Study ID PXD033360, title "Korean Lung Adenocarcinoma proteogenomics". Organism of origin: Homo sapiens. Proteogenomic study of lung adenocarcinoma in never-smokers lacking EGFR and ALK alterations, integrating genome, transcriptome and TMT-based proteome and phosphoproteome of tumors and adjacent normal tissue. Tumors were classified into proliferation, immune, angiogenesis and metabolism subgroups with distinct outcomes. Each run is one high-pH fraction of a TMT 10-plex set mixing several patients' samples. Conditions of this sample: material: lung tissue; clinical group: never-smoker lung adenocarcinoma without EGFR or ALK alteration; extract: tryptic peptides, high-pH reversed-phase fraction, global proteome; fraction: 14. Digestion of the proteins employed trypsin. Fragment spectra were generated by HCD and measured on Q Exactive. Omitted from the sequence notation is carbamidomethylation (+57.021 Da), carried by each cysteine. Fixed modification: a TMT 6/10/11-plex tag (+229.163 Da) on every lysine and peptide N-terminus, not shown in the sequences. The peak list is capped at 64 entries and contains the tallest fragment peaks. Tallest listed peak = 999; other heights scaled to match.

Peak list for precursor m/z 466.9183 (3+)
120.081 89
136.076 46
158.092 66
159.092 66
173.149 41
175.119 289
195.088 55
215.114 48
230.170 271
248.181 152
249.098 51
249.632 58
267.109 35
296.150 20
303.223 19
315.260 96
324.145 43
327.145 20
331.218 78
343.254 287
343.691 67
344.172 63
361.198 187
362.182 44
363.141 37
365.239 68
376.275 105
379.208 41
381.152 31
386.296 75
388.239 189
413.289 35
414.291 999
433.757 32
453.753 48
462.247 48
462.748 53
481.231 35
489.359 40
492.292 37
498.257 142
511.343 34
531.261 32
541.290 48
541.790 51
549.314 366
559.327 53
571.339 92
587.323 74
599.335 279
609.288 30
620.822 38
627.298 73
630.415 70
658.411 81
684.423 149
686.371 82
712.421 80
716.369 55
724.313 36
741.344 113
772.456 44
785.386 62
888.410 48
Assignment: LAPFNEHWR - 90%
Modified residues: only the fixed ones
Share of listed intensity explained: 56%
Source protein: Carbohydrate sulfotransferase 12 (CHST12, Q9NRB3)
Species: Homo sapiens
Observed mass: 1397.733 Da
Order not fixed by the main ion series: none
Peak labels: 120.081 imm F, 158.092 y1-NH3, 159.092 imm W, 175.119 y1, 230.170 whole tag, 249.098 internal EH-H2O, 249.632 y3^2, 267.109 internal EH, 296.150 internal HW-CO, 315.260 a1, 324.145 internal HW, 343.254 b1, 344.172 y2-NH3, 361.198 y2, 363.141 internal NEH-H2O, 381.152 internal NEH, 386.296 a2, 414.291 b2, 481.231 y3-NH3, 498.257 y3, 511.343 b3, 609.288 y4-H2O, 627.298 y4, 630.415 a4, 658.411 b4, 724.313 y5-NH3, 741.344 y5, 772.456 b5, 888.410 y6
Another precursor seems to contribute: TGPNLHGLFGR (3+), giving 379.208 y3, 388.239 b2, 492.292 y4, 549.314 y5, 599.335 b4, 686.371 y6, 712.421 b5